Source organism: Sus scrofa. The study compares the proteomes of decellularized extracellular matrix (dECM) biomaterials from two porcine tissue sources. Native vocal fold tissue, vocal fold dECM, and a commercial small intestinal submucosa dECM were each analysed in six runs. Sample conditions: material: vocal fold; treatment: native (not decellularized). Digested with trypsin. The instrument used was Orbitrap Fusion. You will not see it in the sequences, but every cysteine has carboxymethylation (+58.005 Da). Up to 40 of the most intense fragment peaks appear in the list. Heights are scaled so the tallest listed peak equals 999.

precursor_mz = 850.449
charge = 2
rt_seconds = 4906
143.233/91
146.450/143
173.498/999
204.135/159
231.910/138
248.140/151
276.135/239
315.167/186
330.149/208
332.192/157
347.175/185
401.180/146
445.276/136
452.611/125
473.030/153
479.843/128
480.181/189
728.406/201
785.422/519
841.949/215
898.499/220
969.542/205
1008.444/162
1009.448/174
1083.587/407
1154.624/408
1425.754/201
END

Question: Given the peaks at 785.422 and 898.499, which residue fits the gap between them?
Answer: The spacing of 113.077 matches leucine or isoleucine (L/I), whose residue mass is 113.084.

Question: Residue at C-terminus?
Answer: Lysine, symbol K.

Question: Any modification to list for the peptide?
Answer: Negative.

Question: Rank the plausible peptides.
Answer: QFAAQANAIGPWIQGK
Estimated confidence: 0.99

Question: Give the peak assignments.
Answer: {"204.135": "y2+ +GK", "332.192": "y3+ +Q", "445.276": "y4+ +I", "728.406": "y6+ +PW", "785.422": "y7+ +G", "898.499": "y8+ +I", "969.542": "y9+ +A", "1083.587": "y10+ +N", "1154.624": "y11+ +A", "276.135": "b2+ +QF", "347.175": "b3+ +A", "315.167": "y3-NH3+", "330.149": "b3-NH3+", "401.180": "b4-NH3+", "248.140": "a2+", "841.949": "prec-NH3++"}

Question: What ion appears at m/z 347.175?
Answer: The ion at m/z 347.175 is b3+, corresponding to the first 3 residues (QFA), charge 1+.

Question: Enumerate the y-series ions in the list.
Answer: y2, y3, y4, y6, y7, y8, y9, y10 and y11.